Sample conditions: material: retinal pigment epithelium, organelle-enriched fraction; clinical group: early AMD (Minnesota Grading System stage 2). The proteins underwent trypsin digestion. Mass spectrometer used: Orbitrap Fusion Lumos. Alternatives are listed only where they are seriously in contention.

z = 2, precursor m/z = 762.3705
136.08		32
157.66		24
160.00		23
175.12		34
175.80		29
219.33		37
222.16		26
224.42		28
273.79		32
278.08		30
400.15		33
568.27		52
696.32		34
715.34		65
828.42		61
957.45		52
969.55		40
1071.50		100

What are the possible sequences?
(pyro)-QEVINELFYTER
Estimated confidence: 99%

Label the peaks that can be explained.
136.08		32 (imm. Y)
157.66		24 (none)
160.00		23 (none)
175.12		34 (y1)
175.80		29 (none)
219.33		37 (none)
222.16		26 (none)
224.42		28 (none)
273.79		32 (none)
278.08		30 (none)
400.15		33 (none)
568.27		52 (y4)
696.32		34 (b6)
715.34		65 (y5)
828.42		61 (y6)
957.45		52 (y7)
969.55		40 (none)
1071.50		100 (y8)

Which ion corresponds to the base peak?
It is y8 at m/z 1071.50: the last 8 residues (NELFYTER), charge 1+.